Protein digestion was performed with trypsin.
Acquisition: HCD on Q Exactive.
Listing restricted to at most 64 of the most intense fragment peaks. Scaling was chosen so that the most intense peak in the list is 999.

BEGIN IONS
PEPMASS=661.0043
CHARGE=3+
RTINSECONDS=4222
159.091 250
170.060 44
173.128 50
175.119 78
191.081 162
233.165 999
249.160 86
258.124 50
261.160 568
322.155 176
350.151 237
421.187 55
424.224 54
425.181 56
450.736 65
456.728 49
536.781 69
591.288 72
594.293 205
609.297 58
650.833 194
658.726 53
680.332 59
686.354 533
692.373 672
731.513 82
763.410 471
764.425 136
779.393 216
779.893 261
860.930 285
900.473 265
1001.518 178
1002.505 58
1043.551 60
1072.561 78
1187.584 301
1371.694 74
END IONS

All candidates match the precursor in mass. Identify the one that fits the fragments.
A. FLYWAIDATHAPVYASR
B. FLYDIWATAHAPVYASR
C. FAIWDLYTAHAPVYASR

FLYWAIDATHAPVYASR, choice A.

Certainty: very high
Annotated peaks:
y1: 175.12
y6: 692.37
y7: 763.41
y8: 900.47
y8++: 450.74
y9: 1001.52
y10: 1072.56
y10++: 536.78
y11: 1187.58
y11++: 594.29
y12++: 650.83
y13: 1371.69
y13++: 686.35
y14++: 779.39
y15++: 860.93
b2: 261.16
b3: 424.22
a2: 233.17
int(WA): 258.12
int(YW-CO): 322.16
int(YW): 350.15
int(YWA): 421.19
int(DATH): 425.18
immonium W: 159.09
y14++ M+1: 779.89